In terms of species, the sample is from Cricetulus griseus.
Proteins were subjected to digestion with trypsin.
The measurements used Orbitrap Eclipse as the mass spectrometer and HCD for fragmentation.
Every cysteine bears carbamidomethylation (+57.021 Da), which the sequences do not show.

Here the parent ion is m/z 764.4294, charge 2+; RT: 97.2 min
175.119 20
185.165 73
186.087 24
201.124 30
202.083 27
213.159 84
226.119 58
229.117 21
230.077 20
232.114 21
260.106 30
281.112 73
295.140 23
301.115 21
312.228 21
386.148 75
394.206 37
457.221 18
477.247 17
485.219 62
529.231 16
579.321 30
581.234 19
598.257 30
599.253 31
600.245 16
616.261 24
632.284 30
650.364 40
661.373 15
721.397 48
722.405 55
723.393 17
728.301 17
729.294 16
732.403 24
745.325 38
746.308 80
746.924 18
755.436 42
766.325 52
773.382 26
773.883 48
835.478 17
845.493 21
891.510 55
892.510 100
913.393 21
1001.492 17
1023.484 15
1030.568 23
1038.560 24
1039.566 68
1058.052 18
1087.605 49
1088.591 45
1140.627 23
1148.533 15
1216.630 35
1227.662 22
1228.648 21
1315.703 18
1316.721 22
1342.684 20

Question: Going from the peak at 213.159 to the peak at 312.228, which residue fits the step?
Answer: The spacing comes out at 99.069. That corresponds to valine (V), residue mass 99.068.

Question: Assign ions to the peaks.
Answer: y4 at 477.247 | y6 at 661.373 | y7 at 732.403 | y8 at 845.493 | y11 at 1030.568 | y12 at 1087.605 | y13 at 1216.630 | y14 at 1315.703 | b2 at 213.159 | b3 at 312.228 | a2 at 185.165 | precursor-H2O^2+ at 755.436

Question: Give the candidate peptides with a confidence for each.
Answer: VIVEGGGALAALQAMK, confident, 99%
Likely also present: ANDSTFGLAAGVFTR/2 at m/z 763.88, with y1 at 175.119 | b2 at 186.087 | b3 at 301.115 | y5 at 579.321 | y6 at 650.364 | y7 at 721.397 | y9 at 891.510